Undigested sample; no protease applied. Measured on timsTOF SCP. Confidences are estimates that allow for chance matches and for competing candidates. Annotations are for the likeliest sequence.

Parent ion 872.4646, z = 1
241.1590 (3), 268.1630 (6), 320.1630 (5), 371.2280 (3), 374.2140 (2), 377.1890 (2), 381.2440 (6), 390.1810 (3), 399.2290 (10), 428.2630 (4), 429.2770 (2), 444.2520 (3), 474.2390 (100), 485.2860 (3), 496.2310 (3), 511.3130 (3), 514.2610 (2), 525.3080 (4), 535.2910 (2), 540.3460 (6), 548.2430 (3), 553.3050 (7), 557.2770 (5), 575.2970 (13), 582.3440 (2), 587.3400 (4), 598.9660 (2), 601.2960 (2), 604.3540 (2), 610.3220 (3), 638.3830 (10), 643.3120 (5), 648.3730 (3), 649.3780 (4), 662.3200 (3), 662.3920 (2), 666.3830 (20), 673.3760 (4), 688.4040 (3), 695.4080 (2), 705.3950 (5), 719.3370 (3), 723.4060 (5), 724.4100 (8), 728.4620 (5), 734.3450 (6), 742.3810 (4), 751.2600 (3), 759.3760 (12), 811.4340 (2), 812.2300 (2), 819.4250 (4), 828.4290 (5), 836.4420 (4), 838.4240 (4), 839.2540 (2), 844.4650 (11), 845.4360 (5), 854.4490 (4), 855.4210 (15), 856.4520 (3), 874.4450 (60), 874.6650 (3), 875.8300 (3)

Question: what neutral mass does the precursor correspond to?
By the relation M = (m/z − 1.00728) × 1, M is 871.457 Da.

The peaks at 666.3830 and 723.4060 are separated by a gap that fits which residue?
The gap equals 57.0230 and corresponds to glycine (G), which has a residue mass of 57.0215.

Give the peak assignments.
{"y3": 320.1630, "y4": 377.1890, "y5": 474.2390, "y6": 575.2970, "y7": 662.3200, "y8": 759.3760, "b4": 399.2290, "b6": 553.3050, "b7": 666.3830, "b8": 723.4060, "y6-18": 557.2770, "b6-18": 535.2910, "b7-18": 648.3730, "b8-18": 705.3950, "a4": 371.2280, "a6": 525.3080, "a7": 638.3830, "a8": 695.4080, "parent-18": 854.4490, "parent-17": 855.4210, "internal PGL": 268.1630}

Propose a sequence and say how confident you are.
LPSTPGLGM
Conf.: 0.99

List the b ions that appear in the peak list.
b4, b6, b7 and b8.

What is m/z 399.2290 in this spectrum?
You are looking at b4 at m/z 399.2290, which corresponds to the first 4 residues (LPST), charge 1+.

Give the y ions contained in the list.
y3, y4, y5, y6, y7 and y8.

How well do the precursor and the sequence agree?
Computed m/z 872.4546, giving +11.4 ppm error.